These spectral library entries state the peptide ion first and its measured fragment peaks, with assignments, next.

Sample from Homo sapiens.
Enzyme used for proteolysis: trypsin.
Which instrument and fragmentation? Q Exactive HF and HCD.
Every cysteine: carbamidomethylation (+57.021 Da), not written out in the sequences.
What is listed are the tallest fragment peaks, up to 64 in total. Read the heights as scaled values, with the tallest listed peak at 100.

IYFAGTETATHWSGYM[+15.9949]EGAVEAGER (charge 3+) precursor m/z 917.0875
Peak: 191.118 / 7 "int. FA-CO"
Peak: 219.114 / 7 "int. FA"
Peak: 249.161 / 100 "a(2)"
Peak: 277.156 / 79 "b(2)"
Peak: 283.145 / 9 "int. YF-CO"
Peak: 311.142 / 7 "int. YF"
Peak: 361.185 / 9 "y(3)"
Peak: 379.199 / 6
Peak: 382.178 / 7 "int. YFA"
Peak: 424.226 / 24 "b(3)"
Peak: 432.224 / 18 "y(4)"
Peak: 561.265 / 20 "y(5)"
Peak: 660.333 / 17 "y(6)"
Peak: 661.318 / 7
Peak: 698.314 / 6
Peak: 731.359 / 7 "y(7)"
Peak: 788.397 / 32 "y(8)"
Peak: 847.849 / 11 "y(15)++"
Peak: 848.383 / 10
Peak: 898.434 / 11
Peak: 898.852 / 9
Peak: 899.441 / 16
Peak: 907.957 / 15
Peak: 908.453 / 34
Peak: 911.445 / 6
Peak: 925.477 / 8
Peak: 933.904 / 6 "y(17)++"
Peak: 984.427 / 14 "y(18)++"
Peak: 1000.463 / 7
Peak: 1049.454 / 9
Peak: 1062.511 / 7
Peak: 1064.508 / 10
Peak: 1065.461 / 7
Peak: 1095.979 / 19
Peak: 1099.532 / 10
Peak: 1099.991 / 9
Peak: 1102.485 / 7
Peak: 1118.973 / 11 "y(21)-H2O++"
Peak: 1127.970 / 32 "y(21)++"
Peak: 1131.493 / 15
Peak: 1132.014 / 16
Peak: 1149.592 / 9
Peak: 1154.491 / 8 "y(22)-H2O++"
Peak: 1163.552 / 30
Peak: 1164.005 / 31
Peak: 1205.016 / 20
Peak: 1205.535 / 29
Peak: 1220.570 / 10
Peak: 1228.017 / 7 "y(23)-H2O++"
Peak: 1237.013 / 30
Peak: 1238.054 / 27
Peak: 1284.558 / 14 "y(12)"
Peak: 1286.538 / 7
Peak: 1307.588 / 16 "y(13)-CH4SO"
Peak: 1317.084 / 7
Peak: 1317.680 / 9
Peak: 1319.594 / 6
Peak: 1364.664 / 11
Peak: 1371.593 / 25 "y(13)"
Peak: 1477.706 / 7
Peak: 1493.641 / 16
Peak: 1557.640 / 21 "y(14)"
Peak: 1630.691 / 6
Peak: 1694.677 / 8
Confidence: secure

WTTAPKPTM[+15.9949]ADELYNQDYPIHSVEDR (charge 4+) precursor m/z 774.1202
Peak: 216.114 / 11
Peak: 226.157 / 38 "int. PK"
Peak: 242.132 / 13
Peak: 243.116 / 11
Peak: 260.141 / 15 "a(2)"
Peak: 271.108 / 22
Peak: 288.136 / 23 "b(2)"
Peak: 290.148 / 20 "y(2)"
Peak: 358.140 / 16 "int. NQD"
Peak: 371.174 / 20 "b(3)-H2O"
Peak: 476.745 / 25 "y(8)++"
Peak: 518.260 / 11 "y(4)"
Peak: 521.215 / 12
Peak: 558.278 / 31 "y(9)++"
Peak: 605.290 / 43 "y(5)"
Peak: 643.320 / 12
Peak: 671.312 / 14 "y(11)-NH3++"
Peak: 679.830 / 11 "y(11)++"
Peak: 688.344 / 10
Peak: 730.385 / 10
Peak: 734.351 / 12
Peak: 736.849 / 23 "y(12)++"
Peak: 737.340 / 27
Peak: 742.353 / 52 "y(6)"
Peak: 744.369 / 11
Peak: 756.384 / 20
Peak: 757.364 / 33
Peak: 764.895 / 28
Peak: 765.388 / 38 "b(7)-NH3"
Peak: 765.874 / 28
Peak: 804.378 / 11
Peak: 810.384 / 10
Peak: 818.385 / 30 "y(13)++"
Peak: 818.874 / 26
Peak: 855.438 / 12 "y(7)"
Peak: 875.424 / 13
Peak: 878.800 / 16
Peak: 879.017 / 15
Peak: 879.416 / 15
Peak: 886.418 / 18
Peak: 908.470 / 10
Peak: 930.430 / 10 "y(15)-H2O++"
Peak: 931.446 / 10
Peak: 936.447 / 17
Peak: 939.437 / 10 "y(15)++"
Peak: 952.487 / 100 "y(8)"
Peak: 993.527 / 15
Peak: 994.495 / 13
Peak: 999.487 / 11
Peak: 1031.476 / 13
Peak: 1058.489 / 11
Peak: 1095.586 / 17
Peak: 1096.607 / 23
Peak: 1097.586 / 12
Peak: 1115.560 / 38 "y(9)"
Peak: 1116.535 / 22
Peak: 1152.560 / 12
Peak: 1173.035 / 10
Peak: 1205.022 / 13 "y(20)++"
Peak: 1205.543 / 19
Peak: 1230.588 / 29 "y(10)"
Peak: 1231.560 / 19
Peak: 1358.618 / 10 "y(11)"
Peak: 1472.671 / 12 "y(12)"
Confidence: secure